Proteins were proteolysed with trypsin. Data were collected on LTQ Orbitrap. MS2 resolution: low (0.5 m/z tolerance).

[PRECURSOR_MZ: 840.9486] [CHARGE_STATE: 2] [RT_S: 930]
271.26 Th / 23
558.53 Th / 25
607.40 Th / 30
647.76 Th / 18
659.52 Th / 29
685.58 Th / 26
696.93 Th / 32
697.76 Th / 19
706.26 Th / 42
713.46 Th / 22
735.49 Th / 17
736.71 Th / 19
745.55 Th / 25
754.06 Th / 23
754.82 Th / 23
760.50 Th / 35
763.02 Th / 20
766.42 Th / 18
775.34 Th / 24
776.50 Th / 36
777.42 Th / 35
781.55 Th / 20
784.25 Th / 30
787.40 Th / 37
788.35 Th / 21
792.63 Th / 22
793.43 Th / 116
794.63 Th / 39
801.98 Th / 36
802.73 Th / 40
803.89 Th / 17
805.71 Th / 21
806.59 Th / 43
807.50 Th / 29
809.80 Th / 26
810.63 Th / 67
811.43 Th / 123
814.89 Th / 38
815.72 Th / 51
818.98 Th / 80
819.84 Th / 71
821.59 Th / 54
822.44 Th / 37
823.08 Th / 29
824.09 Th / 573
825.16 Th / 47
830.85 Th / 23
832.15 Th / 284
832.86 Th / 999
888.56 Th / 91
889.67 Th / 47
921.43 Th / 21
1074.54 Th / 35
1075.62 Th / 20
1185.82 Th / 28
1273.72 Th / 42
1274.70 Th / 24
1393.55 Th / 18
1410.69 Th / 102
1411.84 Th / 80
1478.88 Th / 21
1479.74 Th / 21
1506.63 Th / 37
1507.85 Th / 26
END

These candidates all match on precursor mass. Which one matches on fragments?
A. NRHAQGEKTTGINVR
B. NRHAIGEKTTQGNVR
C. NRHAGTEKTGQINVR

A, that is, NRHAQGEKTTGINVR.

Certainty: 99%
Matched peaks:
* 271.26 = b_2
* 607.40 = b_5
* 659.52 = y_6
* 760.50 = y_7
* 775.34 = b_7-H2O
* 776.50 = b_7-NH3
* 793.43 = b_7
* 832.15 = p-H2O 2+
* 832.86 = p-NH3 2+
* 888.56 = y_8
* 889.67 = y_8 isotope
* 921.43 = b_8
* 1074.54 = y_10
* 1075.62 = y_10 isotope
* 1273.72 = y_12
* 1274.70 = y_12 isotope
* 1410.69 = y_13
* 1411.84 = y_13 isotope
* 1478.88 = a_14